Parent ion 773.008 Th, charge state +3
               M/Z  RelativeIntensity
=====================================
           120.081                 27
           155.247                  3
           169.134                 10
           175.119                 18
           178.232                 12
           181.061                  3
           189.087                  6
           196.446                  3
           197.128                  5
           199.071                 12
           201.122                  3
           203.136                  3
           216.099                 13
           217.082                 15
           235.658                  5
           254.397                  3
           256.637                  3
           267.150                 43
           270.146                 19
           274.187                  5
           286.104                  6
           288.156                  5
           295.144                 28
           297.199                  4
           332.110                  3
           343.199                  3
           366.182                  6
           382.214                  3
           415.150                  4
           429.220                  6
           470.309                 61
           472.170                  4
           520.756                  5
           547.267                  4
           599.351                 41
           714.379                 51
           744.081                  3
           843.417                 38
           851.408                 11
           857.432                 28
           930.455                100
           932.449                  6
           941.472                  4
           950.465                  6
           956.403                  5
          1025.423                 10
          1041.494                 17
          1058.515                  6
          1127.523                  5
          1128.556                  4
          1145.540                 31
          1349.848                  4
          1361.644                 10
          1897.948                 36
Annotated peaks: 930.455 = y8+, 470.309 = y4+, 714.379 = y6+, 267.150 = a2+, 599.351 = y5+, 843.417 = y7+, 1145.540 = y10+, 295.144 = b2+, 120.081 = F immonium, 175.119 = y1+, 1041.494 = y9-NH3+, 217.082 = int(TD), 216.099 = int(SQ), 199.071 = int(TD-H2O), 169.134 = int(PV-CO), 1025.423 = b10-H2O+, 189.087 = int(TD-CO), 366.182 = b3+, 1058.515 = y9+, 956.403 = b9+, 274.187 = y2+, 520.756 = y9-H2O++, 1127.523 = y10-H2O+, 235.658 = y4++, 197.128 = int(PV), 332.110 = int(DSE)
Call: FFATGTDSESESQSEDEPVVR (99%)
PTMs: none; Formula: C97H145N25O41; Theoretical neutral mass: 2316.0030 Da; Share of listed intensity explained: 74%; Protein: Eukaryotic translation initiation factor 3 subunit C (LOC113503061, A0A7E5WK01); Location: 4-24; Species: Trichoplusia ni; Observed mass: 2316.002 Da; Stretches of unproven order: T4-E9, S10-E11, P18-V19

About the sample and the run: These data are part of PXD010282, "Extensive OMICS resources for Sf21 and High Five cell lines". Organisms in this study: Spodoptera frugiperda and Trichoplusia ni. Conditions of this sample: strain: High Five; material: cells; extract: tryptic peptides, high pH reversed-phase prefractionated; method: MaxQuant Andromeda peak list, HCD FTMS. Proteolysis: trypsin. Processing: isotope clusters collapsed and converted to charge 1; other peaks left as measured.